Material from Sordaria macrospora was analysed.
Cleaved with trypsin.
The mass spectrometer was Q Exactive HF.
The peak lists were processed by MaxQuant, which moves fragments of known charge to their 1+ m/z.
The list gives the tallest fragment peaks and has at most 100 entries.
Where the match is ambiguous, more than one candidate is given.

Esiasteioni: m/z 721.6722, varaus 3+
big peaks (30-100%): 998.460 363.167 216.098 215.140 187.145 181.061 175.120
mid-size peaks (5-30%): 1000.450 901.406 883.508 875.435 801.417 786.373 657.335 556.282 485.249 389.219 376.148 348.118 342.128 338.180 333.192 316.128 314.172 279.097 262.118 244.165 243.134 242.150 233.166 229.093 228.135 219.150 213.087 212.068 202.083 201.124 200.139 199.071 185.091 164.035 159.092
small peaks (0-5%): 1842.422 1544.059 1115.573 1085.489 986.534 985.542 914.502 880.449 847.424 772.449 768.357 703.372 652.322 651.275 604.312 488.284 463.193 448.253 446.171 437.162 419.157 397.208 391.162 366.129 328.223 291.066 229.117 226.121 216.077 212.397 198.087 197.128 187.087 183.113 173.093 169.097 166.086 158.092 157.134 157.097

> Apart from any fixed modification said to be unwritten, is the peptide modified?
Nope.

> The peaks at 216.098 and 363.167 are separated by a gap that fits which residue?
They sit 147.069 apart, and that matches phenylalanine (F) (residue mass 147.068).

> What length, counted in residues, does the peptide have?
18 residues.

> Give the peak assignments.
216.10 → b2+
998.46 → y8+
363.17 → b3+
175.12 → y1+
657.34 → y5+
786.37 → y6+
901.41 → y7+
389.22 → int QFL
213.09 → int PD
262.12 → int FN
243.13 → y3++
485.25 → y3+
556.28 → y4+
229.09 → int NN
242.15 → int LQ
338.18 → y2+
199.07 → b2-NH3+
200.14 → int QV-CO
228.14 → int QV
342.13 → int PDE
185.09 → int SP
202.08 → int NS
316.13 → int NNS
198.09 → b2-H2O+
463.19 → int FNNS
1085.49 → y9+
157.10 → int SP-CO
768.36 → y6-H2O+
488.28 → int FLQV
173.09 → int TA
158.09 → y1-NH3+
703.37 → b6+
604.31 → b5+

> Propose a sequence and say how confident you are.
  SQFLQVFNNSPDETAFYR: strong, 90%